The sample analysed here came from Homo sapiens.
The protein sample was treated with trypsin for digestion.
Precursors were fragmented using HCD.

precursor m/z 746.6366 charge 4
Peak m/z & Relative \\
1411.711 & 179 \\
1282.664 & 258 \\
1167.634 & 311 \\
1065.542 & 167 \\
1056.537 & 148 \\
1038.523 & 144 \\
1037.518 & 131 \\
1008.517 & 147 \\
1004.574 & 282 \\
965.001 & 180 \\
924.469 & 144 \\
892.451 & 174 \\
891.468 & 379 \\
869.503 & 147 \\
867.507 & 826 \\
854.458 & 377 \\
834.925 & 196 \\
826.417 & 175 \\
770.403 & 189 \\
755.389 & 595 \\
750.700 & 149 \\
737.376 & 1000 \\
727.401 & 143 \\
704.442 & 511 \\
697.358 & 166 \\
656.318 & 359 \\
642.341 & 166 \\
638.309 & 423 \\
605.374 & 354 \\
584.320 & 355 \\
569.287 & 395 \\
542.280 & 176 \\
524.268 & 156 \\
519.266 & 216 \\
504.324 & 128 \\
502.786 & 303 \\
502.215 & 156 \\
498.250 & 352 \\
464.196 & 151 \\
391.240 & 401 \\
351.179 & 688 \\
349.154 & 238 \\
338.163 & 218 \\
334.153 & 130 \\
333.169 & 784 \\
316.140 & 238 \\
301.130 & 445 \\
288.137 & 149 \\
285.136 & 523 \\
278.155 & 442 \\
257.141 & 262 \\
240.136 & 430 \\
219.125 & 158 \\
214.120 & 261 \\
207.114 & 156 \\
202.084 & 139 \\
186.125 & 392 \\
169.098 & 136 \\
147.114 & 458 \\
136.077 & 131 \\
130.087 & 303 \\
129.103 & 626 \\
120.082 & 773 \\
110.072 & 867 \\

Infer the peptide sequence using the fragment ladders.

From precursor m/z 746.6366 and charge 4+, the neutral mass comes to 2982.517 Da.

The y ions, taken from the C-terminus, build up from water plus a proton (19.018):
y1 147.114: +128.096 = K
y2 278.155: +131.041 = M
y3 391.240: +113.085 = L/I
y4 504.324: +113.084 = L/I
y5 605.374: +101.050 = T
y6 704.442: +99.068 = V
y7 867.507: +163.065 = Y
y8 1004.574: +137.067 = H
y9 1167.634: +163.060 = Y
y10 1282.664: +115.030 = maybe D
y11 1411.711: +129.047 = E
Gap from the last y ion to MH+: 1571.81 = an unresolved gap

b ladder from the N-terminus, baseline proton = 1.007:
b2 214.120: +213.113 = a gap that may be G + R, or N + V (this step gives no order)
b3 351.179: +137.059 = H
b4 498.250: +147.071 = F
b5 569.287: +71.037 = A
b6 656.318: +87.031 = S
b7 755.389: +99.071 = V
b8 854.458: +99.069 = V

b 854.458 plus y 1411.711 differs from the neutral mass plus two protons by 718.36 = an unresolved gap

Sequence with mass gaps: (213.113 Da)HFASVV(718.36 Da)E(115.030 Da)YHYVTLLMK. L = Leu or Ile.

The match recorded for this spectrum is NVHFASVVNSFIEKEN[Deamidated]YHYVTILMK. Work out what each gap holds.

213.113 Da is NV, whose residues add up to 213.111.
718.36 Da is NSFIEK, whose residues add up to 718.365.
115.030 Da is N[Deamidated], whose residues add up to 115.027.
Its calculated mass is 2982.495 Da, and the precursor gives 2982.517.

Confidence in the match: 0.99
Identified fragments:
mz,ion
110.072,immonium H
120.082,immonium F
129.103,y1-H2O
130.087,y1-NH3
136.077,immonium Y
147.114,y1
186.125,a2
202.084,internal-NS
214.120,b2
257.141,internal-HF-CO
278.155,y2
285.136,internal-HF
301.130,internal-YH
333.169,b3-H2O
334.153,b3-NH3
349.154,internal-NSF
351.179,b3
391.240,y3
464.196,internal-YHY
498.250,b4
502.215,internal-EKEN[Deamidated]
502.786,y8(2+)
504.324,y4
519.266,b10-H2O(2+)
569.287,b5
584.320,y9(2+)
605.374,y5
638.309,b6-H2O
656.318,b6
704.442,y6
737.376,b7-H2O
755.389,b7
770.403,y12(2+)
826.417,y13-NH3(2+)
834.925,y13(2+)
854.458,b8
867.507,y7
891.468,y14(2+)
965.001,y15(2+)
1004.574,y8
1008.517,y16(2+)
1037.518,b10-H2O
1038.523,b10-H2O isotope
1056.537,y17-H2O(2+)
1065.542,y17(2+)
1167.634,y9
1282.664,y10
1411.711,y11